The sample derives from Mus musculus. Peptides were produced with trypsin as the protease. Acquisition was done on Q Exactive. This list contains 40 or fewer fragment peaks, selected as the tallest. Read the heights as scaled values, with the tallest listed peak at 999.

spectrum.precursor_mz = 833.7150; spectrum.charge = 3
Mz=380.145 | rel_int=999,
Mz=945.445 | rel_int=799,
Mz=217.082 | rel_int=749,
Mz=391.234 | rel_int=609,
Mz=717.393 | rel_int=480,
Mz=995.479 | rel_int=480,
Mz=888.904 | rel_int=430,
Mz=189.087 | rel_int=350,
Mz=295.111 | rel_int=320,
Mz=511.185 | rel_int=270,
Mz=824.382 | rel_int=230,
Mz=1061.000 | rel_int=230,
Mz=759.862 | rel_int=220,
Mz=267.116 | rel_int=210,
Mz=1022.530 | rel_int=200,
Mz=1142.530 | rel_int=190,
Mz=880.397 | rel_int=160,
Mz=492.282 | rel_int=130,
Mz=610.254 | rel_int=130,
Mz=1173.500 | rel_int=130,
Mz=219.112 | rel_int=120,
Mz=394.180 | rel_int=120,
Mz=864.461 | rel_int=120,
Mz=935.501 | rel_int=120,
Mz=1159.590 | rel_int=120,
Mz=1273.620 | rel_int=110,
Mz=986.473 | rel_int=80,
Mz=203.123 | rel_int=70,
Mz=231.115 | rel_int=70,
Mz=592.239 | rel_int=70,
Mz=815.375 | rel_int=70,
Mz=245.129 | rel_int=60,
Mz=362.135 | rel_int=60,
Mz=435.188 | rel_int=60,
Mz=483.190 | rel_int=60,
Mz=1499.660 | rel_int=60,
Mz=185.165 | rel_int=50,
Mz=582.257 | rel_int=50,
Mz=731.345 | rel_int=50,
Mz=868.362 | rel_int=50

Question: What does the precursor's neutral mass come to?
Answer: (m/z − 1.00728) × 3 = 2498.123 Da.

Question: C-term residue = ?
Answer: K, lysine.

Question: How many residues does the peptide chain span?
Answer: 22 residues in total.

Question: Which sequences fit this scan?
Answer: SEYMVIEEGGMNHSAFPQTPFK
Estimated confidence: almost certain, 99%

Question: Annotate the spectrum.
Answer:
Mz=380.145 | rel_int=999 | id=b3,
Mz=945.445 | rel_int=799 | id=y17 2+,
Mz=217.082 | rel_int=749 | id=b2,
Mz=391.234 | rel_int=609 | id=y3,
Mz=717.393 | rel_int=480 | id=y6,
Mz=995.479 | rel_int=480 | id=n/a,
Mz=888.904 | rel_int=430 | id=y16 2+,
Mz=189.087 | rel_int=350 | id=a2,
Mz=295.111 | rel_int=320 | id=internal-YM,
Mz=511.185 | rel_int=270 | id=b4,
Mz=824.382 | rel_int=230 | id=y15 2+,
Mz=1061.000 | rel_int=230 | id=n/a,
Mz=759.862 | rel_int=220 | id=y14 2+,
Mz=267.116 | rel_int=210 | id=internal-YM-CO,
Mz=1022.530 | rel_int=200 | id=y9,
Mz=1142.530 | rel_int=190 | id=n/a,
Mz=880.397 | rel_int=160 | id=y16-NH3 2+,
Mz=492.282 | rel_int=130 | id=y4,
Mz=610.254 | rel_int=130 | id=b5,
Mz=1173.500 | rel_int=130 | id=n/a,
Mz=219.112 | rel_int=120 | id=internal-AF,
Mz=394.180 | rel_int=120 | id=internal-YMV,
Mz=864.461 | rel_int=120 | id=y7,
Mz=935.501 | rel_int=120 | id=y8,
Mz=1159.590 | rel_int=120 | id=y10,
Mz=1273.620 | rel_int=110 | id=n/a,
Mz=986.473 | rel_int=80 | id=y18-NH3 2+,
Mz=203.123 | rel_int=70 | id=internal-MV-CO,
Mz=231.115 | rel_int=70 | id=internal-MV,
Mz=592.239 | rel_int=70 | id=b5-H2O,
Mz=815.375 | rel_int=70 | id=y15-H2O 2+,
Mz=245.129 | rel_int=60 | id=internal-FP,
Mz=362.135 | rel_int=60 | id=b3-H2O,
Mz=435.188 | rel_int=60 | id=n/a,
Mz=483.190 | rel_int=60 | id=a4,
Mz=1499.660 | rel_int=60 | id=n/a,
Mz=185.165 | rel_int=50 | id=n/a,
Mz=582.257 | rel_int=50 | id=a5,
Mz=731.345 | rel_int=50 | id=y13 2+,
Mz=868.362 | rel_int=50 | id=n/a

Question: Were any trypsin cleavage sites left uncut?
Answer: Zero.

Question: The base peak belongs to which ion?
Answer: The peak at m/z 380.145 is b3: the first 3 residues (SEY), charge 1+.